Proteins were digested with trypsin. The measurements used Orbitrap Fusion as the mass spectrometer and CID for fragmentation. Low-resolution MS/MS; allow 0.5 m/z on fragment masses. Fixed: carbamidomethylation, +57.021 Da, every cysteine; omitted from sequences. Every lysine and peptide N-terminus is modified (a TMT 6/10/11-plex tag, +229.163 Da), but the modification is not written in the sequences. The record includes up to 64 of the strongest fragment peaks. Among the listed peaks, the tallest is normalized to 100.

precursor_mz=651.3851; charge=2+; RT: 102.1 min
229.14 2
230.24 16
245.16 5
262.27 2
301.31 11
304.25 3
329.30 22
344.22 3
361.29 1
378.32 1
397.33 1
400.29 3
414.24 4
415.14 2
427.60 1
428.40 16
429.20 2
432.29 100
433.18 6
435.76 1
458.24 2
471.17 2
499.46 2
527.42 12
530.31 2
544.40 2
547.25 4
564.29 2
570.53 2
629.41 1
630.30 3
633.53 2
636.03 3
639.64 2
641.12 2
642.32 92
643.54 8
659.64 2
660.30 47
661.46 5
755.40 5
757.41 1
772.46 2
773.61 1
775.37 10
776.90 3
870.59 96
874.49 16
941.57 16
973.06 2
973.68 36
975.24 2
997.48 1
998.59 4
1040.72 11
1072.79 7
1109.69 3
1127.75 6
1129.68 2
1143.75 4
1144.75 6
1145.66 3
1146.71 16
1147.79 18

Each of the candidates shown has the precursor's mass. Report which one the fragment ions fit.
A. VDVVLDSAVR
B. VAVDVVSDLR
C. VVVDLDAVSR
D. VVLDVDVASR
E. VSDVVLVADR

The answer is VVVDLDAVSR, option C. A count of matched b and y ions gives 9 for A, 6 for B, 17 for C, 11 for D and 6 for E.

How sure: firm
Ion assignments:
y4: 432.29
y5: 547.25
y6: 660.30
y7: 775.37
y8: 874.49
y9: 973.68
b1: 329.30
b2: 428.40
b3: 527.42
b5: 755.40
b6: 870.59
b7: 941.57
b8: 1040.72
b9: 1127.75
y2-NH3: 245.16
y3-NH3: 344.22
y4-H2O: 414.24
b9-H2O: 1109.69
a1: 301.31
a2: 400.29
b2+i: 429.20
y4+i: 433.18
y6+i: 661.46